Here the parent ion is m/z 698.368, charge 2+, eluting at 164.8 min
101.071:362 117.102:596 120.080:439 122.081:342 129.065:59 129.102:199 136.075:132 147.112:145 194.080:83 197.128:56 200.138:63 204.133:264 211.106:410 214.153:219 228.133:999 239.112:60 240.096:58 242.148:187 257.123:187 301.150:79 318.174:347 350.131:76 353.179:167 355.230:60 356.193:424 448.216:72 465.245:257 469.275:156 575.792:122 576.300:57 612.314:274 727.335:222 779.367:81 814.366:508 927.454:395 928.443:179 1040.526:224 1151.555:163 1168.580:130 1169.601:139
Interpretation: VQQLLSDFFNGK
Estimated confidence: high
Formula: C64H98N16O19
Matched intensity: 78%
Cleavages seen: 10 of 11
Order not fixed by the main ion series: V1-Q2
Fragment assignments:
  101.071 Q immonium
  120.080 F immonium
  129.102 y1-H2O
  147.112 y1
  200.138 a2
  204.133 y2
  211.106 b2-NH3
  214.153 internal QL-CO
  228.133 b2
  242.148 internal QL
  257.123 internal QQ
  301.150 y3-NH3
  318.174 y3
  350.131 internal SDF
  355.230 internal QLL
  356.193 b3
  448.216 y4-NH3
  465.245 y4
  469.275 b4
  575.792 y10-H2O++
  576.300 y10-NH3++
  612.314 y5
  727.335 y6
  814.366 y7
  927.454 y8
  1040.526 y9
  1151.555 y10-NH3
  1168.580 y10

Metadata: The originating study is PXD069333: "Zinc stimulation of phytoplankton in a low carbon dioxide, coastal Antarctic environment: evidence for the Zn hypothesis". The sample: organism: marine phytoplankton community (marine metagenome); material: seawater particulate biomass on GFF filter; setting: coastal Antarctic surface ocean, shipboard incubation; treatment: iron. The digestion used trypsin. The instrument in this experiment was Orbitrap Fusion.